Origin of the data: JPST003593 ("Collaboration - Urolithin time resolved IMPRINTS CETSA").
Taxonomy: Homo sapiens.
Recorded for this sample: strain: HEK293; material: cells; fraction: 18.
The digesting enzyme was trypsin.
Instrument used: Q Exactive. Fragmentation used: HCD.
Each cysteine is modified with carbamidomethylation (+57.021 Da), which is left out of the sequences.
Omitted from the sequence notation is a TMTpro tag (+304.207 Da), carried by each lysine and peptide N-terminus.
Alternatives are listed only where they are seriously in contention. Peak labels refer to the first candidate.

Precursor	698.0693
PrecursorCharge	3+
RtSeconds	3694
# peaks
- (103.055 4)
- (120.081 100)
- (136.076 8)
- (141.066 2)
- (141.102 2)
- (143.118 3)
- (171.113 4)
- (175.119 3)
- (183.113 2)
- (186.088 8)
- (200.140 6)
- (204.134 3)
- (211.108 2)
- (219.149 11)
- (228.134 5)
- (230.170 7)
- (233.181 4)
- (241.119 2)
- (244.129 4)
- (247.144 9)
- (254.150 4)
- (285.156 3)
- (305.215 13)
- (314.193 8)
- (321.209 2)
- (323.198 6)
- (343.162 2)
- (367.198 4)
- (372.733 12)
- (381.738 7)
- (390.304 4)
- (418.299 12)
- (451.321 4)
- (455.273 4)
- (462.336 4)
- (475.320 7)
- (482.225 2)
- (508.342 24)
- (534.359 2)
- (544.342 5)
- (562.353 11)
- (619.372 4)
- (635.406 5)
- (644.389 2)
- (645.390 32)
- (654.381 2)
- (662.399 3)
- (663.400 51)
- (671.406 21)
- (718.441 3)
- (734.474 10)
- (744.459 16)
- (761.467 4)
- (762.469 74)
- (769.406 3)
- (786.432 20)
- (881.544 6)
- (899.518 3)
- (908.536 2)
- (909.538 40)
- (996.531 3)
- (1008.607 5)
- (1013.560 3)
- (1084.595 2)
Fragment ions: -
Interpretation: unassigned